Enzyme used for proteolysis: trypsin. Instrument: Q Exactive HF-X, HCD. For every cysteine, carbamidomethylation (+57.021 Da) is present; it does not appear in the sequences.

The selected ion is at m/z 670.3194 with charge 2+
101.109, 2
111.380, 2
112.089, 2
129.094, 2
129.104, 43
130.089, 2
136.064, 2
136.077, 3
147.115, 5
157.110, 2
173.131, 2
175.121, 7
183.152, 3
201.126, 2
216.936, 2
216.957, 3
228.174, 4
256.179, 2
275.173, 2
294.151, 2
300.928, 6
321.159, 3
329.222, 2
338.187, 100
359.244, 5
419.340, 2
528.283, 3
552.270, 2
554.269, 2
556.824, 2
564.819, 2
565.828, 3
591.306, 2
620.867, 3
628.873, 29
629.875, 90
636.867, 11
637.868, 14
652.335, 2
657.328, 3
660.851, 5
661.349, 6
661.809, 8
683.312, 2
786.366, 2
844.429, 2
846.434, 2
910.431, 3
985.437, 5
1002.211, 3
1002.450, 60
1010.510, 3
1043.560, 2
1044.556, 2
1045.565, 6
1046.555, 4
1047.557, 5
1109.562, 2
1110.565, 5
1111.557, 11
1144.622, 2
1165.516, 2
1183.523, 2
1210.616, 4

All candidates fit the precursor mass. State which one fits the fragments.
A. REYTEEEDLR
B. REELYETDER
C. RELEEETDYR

C, which is RELEEETDYR. A count of matched b and y ions gives 3 for A, 4 for B and 9 for C.

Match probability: 99%
Assignments: R-NH3 immonium = 112.089; Y immonium = 136.077; y1-H2O = 157.110; y1 = 175.121; y2-NH3 = 321.159; y2 = 338.187; b4 = 528.283; y4 = 554.269; b5 = 657.328; p-NH3++ = 661.809; y5 = 683.312; b6 = 786.366; b8 = 1002.450; b9 = 1165.516; y9 = 1183.523